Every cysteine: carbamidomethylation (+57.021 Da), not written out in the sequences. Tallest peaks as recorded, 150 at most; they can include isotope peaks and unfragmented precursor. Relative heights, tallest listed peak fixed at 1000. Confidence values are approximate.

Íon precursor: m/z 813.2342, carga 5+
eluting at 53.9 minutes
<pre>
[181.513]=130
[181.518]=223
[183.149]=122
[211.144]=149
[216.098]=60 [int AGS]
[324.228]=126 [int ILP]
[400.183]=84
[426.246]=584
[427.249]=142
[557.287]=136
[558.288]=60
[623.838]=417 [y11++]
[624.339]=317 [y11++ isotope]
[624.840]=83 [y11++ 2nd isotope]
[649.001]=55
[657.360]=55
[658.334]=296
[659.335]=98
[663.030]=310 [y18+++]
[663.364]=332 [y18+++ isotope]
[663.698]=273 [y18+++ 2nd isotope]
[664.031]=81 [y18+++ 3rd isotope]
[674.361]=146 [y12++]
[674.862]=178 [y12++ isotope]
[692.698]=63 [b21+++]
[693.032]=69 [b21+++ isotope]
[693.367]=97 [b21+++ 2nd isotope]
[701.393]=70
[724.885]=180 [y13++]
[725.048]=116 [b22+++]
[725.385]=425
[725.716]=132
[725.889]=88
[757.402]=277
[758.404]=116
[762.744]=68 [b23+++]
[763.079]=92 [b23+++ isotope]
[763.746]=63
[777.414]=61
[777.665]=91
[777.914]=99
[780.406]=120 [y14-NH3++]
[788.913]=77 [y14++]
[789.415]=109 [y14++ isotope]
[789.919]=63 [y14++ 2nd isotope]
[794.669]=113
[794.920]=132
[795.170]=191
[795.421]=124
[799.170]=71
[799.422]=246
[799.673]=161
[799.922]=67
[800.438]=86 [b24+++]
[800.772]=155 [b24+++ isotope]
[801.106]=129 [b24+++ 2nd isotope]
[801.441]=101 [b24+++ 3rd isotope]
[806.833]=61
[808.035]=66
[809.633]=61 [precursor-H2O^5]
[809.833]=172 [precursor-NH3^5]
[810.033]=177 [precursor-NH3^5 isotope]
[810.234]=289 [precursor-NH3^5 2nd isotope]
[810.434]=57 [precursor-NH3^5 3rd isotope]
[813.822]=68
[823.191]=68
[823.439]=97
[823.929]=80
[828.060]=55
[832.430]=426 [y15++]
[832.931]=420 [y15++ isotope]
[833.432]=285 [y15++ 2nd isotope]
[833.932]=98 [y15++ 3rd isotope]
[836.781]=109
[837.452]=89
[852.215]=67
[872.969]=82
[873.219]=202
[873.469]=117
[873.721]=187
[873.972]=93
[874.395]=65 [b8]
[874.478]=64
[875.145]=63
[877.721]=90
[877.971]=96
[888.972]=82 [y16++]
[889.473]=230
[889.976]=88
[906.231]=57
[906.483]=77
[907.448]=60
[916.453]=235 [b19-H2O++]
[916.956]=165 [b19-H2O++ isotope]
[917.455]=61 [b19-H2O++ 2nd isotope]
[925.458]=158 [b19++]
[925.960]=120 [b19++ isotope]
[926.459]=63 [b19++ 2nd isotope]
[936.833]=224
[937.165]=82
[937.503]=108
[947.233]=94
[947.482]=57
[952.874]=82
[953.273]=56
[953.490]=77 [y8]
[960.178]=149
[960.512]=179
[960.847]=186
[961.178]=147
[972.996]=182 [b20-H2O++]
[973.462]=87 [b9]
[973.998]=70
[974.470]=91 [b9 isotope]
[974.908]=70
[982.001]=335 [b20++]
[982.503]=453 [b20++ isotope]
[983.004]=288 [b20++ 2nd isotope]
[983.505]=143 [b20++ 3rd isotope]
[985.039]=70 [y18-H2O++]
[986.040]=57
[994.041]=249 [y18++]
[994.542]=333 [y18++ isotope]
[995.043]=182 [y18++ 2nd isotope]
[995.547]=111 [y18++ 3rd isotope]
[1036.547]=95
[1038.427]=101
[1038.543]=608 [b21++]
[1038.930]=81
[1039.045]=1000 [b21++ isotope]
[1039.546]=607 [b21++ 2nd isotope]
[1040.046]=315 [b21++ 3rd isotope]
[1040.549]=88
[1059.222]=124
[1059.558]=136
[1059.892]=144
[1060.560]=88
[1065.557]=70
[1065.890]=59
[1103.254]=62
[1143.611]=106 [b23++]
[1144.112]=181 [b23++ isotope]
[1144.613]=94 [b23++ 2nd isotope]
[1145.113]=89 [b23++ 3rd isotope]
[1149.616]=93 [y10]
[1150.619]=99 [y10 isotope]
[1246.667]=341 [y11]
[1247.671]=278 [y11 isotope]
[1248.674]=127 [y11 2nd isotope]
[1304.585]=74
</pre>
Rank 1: GLDMKDVDVPVIGGHAGSTILPLLSQTTPPVTFTEAEKK
Confidence: highly likely
Could also be: none
Chemical formula: C181H297N45O58S; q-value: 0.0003; Protein match: malate dehydrogenase (MDH2, P93106); Position in protein: 198-236; Taxon: Chlamydomonas reinhardtii; Observed mass: 4061.135 Da; Residues whose order the peaks leave open: G1-D8, P10-T19, P30-V31, T32-K39

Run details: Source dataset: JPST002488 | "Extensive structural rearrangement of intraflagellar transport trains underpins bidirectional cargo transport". This one is from Chlamydomonas reinhardtii. The study determines the structure of retrograde intraflagellar transport trains in Chlamydomonas cilia using cryo-electron tomography and in situ cross-linking mass spectrometry. Cilia from a temperature-sensitive dynein-2 mutant, shifted to the restrictive temperature to enrich retrograde trains, were cross-linked with DSSO during deciliation. Size-exclusion fractions of the digest were analysed by LC-MS in two independent preparations. Protein cleavage by trypsin. The spectra were recorded on Orbitrap Eclipse.